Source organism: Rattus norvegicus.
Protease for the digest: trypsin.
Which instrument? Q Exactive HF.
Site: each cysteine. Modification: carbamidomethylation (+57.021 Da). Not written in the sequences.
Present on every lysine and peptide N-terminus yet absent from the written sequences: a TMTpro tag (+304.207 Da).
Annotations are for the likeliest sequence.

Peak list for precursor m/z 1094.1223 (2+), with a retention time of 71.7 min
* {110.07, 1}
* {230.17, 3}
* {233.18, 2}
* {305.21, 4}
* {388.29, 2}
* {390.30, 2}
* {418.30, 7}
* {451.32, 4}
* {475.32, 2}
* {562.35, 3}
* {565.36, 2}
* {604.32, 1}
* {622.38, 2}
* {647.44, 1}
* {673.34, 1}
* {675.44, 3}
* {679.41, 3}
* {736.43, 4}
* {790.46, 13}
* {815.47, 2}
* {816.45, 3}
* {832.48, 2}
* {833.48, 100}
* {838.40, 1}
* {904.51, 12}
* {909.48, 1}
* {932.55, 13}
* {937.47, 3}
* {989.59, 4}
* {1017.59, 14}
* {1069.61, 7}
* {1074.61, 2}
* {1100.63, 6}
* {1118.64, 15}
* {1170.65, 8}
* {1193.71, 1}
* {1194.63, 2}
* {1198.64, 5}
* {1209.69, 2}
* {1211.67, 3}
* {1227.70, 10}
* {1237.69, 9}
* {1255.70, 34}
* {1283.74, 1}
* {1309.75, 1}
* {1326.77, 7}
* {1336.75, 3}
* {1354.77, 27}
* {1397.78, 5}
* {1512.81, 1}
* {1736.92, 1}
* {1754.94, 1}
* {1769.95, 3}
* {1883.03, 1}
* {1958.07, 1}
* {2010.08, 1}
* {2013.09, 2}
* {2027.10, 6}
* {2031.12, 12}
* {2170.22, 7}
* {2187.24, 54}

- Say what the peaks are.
  451.32  y1 +K
565.36  y2 +N
622.38  y3 +G
679.41  y4 +G
736.43  y5 +G
833.48  y6 +P
932.55  y7 +V
1069.61  y8 +H
1170.65  y9 +T
1283.74  y10 +I
1397.78  y11 +N
1512.81  y12 +D
1769.95  y15 +GSL
418.30  b1 +I
475.32  b2 +G
562.35  b3 +S
675.44  b4 +L
790.46  b5 +D
904.51  b6 +N
1017.59  b7 +I
1118.64  b8 +T
1255.70  b9 +H
1354.77  b10 +V
1736.92  b15
816.45  y6-NH3
1100.63  b8-H2O
1237.69  b9-H2O
1336.75  b10-H2O
390.30  a1
647.44  a4
989.59  a7
1227.70  a9
1326.77  a10
2187.24  precursor
110.07  H immonium
305.21  intact tag

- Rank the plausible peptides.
  IGSLDNITHVPGGGNK, probability 99%

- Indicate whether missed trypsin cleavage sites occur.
  No, none.